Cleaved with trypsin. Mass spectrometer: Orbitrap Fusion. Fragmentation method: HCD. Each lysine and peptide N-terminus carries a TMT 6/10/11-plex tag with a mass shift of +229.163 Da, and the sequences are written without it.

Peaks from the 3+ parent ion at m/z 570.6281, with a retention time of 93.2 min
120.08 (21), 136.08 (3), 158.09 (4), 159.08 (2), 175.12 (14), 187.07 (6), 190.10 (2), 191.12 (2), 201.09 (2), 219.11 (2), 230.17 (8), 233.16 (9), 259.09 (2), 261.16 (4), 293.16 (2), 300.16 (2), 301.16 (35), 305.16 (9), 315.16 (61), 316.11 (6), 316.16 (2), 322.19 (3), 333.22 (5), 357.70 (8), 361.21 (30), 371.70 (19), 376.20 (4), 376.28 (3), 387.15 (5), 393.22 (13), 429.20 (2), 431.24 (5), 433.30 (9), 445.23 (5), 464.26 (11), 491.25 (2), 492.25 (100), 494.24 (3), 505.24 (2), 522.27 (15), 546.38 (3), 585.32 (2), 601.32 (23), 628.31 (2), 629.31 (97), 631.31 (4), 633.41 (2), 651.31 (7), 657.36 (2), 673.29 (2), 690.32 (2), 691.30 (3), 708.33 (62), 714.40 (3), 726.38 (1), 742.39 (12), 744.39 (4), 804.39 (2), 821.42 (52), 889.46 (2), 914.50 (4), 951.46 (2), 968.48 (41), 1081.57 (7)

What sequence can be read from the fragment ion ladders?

The precursor m/z of 570.6281 at charge 3+ translates to a neutral mass of 1708.862 Da.

y series, read from the C-terminus, beginning at water plus a proton (19.018):
y1 175.12: +156.10 = R
y2 322.19: +147.07 = F
y3 393.22: +71.03 = A
y4 522.27: +129.05 = E
y5 651.31: +129.04 = E
y6 708.33: +57.02 = G
y7 821.42: +113.09 = L/I
y8 968.48: +147.06 = F
y9 1081.57: +113.09 = L/I
What is left from the last y ion to MH+: 628.30 = a stretch that the mass alone does not identify

b fragments, read from the N-terminus, starting with one proton (1.007):
b1 361.21: +360.20 = M with the terminal +229.16
b2 492.25: +131.04 = M
b3 629.31: +137.06 = H
b4 742.39: +113.08 = L/I
b5 889.46: +147.07 = F

The spectrum is assigned to MMHLFLGEEAFR, calculated mass 1708.863 Da. The masses do not tell L from I, so that choice is not read from the ladders.

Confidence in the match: 99%
Explained peaks:
492.25,b2
629.31,b3
708.33,y6
315.16,b3++
821.42,y7
968.48,y8
361.21,b1
601.32,a3
120.08,Imm-F
371.70,b4++
522.27,y4
175.12,y1
393.22,y3
742.39,b4
464.26,a2
233.16,LF-CO internal
305.16,y2-NH3
230.17,whole tag
1081.57,y9
651.31,y5
187.07,GE internal
316.11,GEE internal
333.22,a1
445.23,b5++
387.15,GEEA internal
158.09,y1-NH3
261.16,LF internal
376.20,y3-NH3
691.30,y6-NH3
714.40,a4
322.19,y2
690.32,y6-H2O
219.11,AF internal
191.12,AF-CO internal
889.46,b5
300.16,LGE internal
159.08,GE-CO internal
201.09,EA internal
804.39,y7-NH3
505.24,y4-NH3
429.20,LGEE internal
951.46,y8-NH3
259.09,EE internal